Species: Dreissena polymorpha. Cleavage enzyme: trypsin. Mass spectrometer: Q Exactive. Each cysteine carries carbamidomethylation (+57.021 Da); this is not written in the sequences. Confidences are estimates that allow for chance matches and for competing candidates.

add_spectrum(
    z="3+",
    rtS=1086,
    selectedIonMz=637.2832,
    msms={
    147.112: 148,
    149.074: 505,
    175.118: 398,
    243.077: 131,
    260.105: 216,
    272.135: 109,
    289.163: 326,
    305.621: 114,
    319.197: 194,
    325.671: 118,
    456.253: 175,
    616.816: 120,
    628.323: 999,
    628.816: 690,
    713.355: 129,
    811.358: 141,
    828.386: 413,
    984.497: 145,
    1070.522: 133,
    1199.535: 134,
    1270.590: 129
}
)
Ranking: {"MQQDHAEELDQEHTAK": "99%"}
Modified residues: none
Chemical formula: C77H120N24O31S
Precursor error: +0.3 ppm
Matched intensity: 36%
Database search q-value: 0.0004
Residues the ladder does not order: M1-Q2, Q3-H5, E8-L9, Q11-E12, T14-A15
Labelled peaks:
147.112  y(1)
243.077  b(2)-NH3
260.105  b(2)
319.197  y(3)
456.253  y(4)
713.355  y(6)
811.358  y(7)-NH3
828.386  y(7)
1070.522  y(9)
1199.535  y(10)
1270.590  y(11)